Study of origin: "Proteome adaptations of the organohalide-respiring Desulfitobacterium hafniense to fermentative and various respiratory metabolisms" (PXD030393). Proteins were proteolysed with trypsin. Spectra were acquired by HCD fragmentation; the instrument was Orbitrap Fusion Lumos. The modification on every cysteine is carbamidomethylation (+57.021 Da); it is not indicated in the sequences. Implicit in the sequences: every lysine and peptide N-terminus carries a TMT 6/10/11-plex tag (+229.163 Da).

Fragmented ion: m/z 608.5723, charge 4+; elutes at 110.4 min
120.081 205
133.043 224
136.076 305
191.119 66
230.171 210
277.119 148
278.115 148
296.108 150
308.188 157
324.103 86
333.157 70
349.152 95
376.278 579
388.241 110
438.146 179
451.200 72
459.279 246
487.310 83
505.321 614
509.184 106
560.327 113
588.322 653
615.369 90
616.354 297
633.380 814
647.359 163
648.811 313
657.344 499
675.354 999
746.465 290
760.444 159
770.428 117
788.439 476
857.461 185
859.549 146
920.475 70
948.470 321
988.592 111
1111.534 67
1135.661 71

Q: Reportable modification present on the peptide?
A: No.

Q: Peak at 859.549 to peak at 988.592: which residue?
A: The difference is 129.043, which corresponds to glutamate (E), residue mass 129.043.

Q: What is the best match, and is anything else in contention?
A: GTAESICYNAFELIQEK (99%)

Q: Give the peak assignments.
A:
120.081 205 imm. F
133.043 224 imm. C(cam)
136.076 305 imm. Y
191.119 66 ?
230.171 210 whole tag
277.119 148 internal FE
278.115 148 internal YN
296.108 150 internal CY-CO
308.188 157 y3-H2O(2+)
324.103 86 internal CY
333.157 70 internal NAF
349.152 95 internal YNA
376.278 579 y1
388.241 110 b2
438.146 179 internal CYN
451.200 72 ?
459.279 246 b3
487.310 83 y2-H2O
505.321 614 y2
509.184 106 internal CYNA
560.327 113 a4
588.322 653 b4
615.369 90 y3-H2O
616.354 297 y3-NH3
633.380 814 y3
647.359 163 a5
648.811 313 ?
657.344 499 b5-H2O
675.354 999 b5
746.465 290 y4
760.444 159 a6
770.428 117 b6-H2O
788.439 476 b6
857.461 185 ?
859.549 146 y5
920.475 70 a7
948.470 321 b7
988.592 111 y6
1111.534 67 b8
1135.661 71 y7

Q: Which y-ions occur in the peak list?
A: y1, y2, y3, y4, y5, y6 and y7.

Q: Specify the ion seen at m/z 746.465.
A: The identity of the m/z 746.465 peak is y4: the last 4 residues (IQEK), charge 1+.

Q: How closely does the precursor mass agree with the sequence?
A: Calculation gives m/z 608.5699, hence an error of +3.9 ppm.

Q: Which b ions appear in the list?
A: b2, b3, b4, b5, b6, b7 and b8.